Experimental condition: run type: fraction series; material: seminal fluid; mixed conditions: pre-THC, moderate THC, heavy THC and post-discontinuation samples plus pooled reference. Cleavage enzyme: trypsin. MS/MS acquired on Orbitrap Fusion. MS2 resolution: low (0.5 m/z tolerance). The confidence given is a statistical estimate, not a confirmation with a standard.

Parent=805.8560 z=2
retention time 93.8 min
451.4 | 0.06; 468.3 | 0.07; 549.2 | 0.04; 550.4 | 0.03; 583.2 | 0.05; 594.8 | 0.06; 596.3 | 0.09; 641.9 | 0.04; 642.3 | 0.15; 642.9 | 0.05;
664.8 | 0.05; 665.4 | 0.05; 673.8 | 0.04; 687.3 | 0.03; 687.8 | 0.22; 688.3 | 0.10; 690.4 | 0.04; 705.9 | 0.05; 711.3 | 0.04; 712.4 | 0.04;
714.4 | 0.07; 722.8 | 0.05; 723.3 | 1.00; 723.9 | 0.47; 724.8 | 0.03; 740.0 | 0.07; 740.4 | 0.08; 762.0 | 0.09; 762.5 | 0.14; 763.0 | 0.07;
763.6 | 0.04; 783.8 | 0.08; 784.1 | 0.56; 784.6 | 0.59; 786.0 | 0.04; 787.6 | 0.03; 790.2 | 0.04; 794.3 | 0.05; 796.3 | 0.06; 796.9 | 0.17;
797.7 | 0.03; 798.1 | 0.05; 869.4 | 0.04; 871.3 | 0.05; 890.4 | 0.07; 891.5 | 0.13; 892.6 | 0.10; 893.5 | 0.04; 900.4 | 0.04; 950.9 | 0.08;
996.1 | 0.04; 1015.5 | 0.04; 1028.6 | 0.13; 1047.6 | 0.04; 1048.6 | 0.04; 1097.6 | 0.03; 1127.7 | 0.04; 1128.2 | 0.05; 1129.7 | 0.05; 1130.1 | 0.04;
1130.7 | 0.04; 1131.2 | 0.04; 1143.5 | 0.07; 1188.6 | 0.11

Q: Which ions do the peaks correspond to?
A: 583.2 (y4) | 711.3 (y6) | 871.3 (y7) | 1143.5 (y10) | 468.3 (b1) | 596.3 (b2) | 740.4 (b4) | 900.4 (b5) | 1028.6 (b7) | 1188.6 (b8) | 723.3 (b4-17) | 712.4 (a4) | 796.9 (precursor-18(2+))

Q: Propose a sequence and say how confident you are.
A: [TMTpro]-YQGSC[Carbamidomethyl]GAC[Carbamidomethyl]WAF
Confidence: near certain, 99%

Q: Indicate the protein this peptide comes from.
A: Cathepsin K (CTSS, F7B4I9), residues 132 to 142; the same sequence is also encoded elsewhere (other genes: 1).

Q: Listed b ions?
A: b1, b2, b4, b5, b7 and b8.

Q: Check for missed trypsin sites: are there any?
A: There are none.

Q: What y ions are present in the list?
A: y4, y6, y7 and y10.